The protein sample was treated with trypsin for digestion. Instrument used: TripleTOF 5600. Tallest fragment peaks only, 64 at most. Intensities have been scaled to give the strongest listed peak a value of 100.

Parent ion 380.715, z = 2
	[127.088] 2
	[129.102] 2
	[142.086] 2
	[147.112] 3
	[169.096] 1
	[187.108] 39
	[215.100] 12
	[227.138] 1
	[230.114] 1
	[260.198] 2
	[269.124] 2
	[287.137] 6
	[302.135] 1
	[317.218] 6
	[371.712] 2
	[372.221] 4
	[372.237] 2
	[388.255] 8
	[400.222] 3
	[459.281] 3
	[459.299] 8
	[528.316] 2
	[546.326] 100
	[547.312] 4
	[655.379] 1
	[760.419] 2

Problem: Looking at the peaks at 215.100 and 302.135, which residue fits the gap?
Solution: The spacing of 87.035 matches serine (S), whose residue mass is 87.032.

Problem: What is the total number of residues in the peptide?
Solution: It has 8 residues.

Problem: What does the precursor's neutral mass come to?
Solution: 759.415 Da, the result of (m/z minus 1.00728) times 2.

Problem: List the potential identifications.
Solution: DVSAAGLK 99%

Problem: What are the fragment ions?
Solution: [(147.112, "y1"), (260.198, "y2"), (317.218, "y3"), (388.255, "y4"), (459.299, "y5"), (546.326, "y6"), (215.100, "b2"), (302.135, "b3"), (129.102, "y1-H2O"), (528.316, "y6-H2O"), (187.108, "a2"), (371.712, "p-H2O++"), (760.419, "p"), (230.114, "int. SAA"), (287.137, "int. SAAG")]

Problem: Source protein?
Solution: Hyperosmotically inducible protein (SAMN05444065_101110, A0AAQ1R9L2), residues 108 to 115 (not unique: other genes encoding it, 4).

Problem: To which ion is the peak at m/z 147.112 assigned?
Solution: m/z 147.112: y1, the last residue (K), charge 1+.

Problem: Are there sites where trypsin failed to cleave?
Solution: None.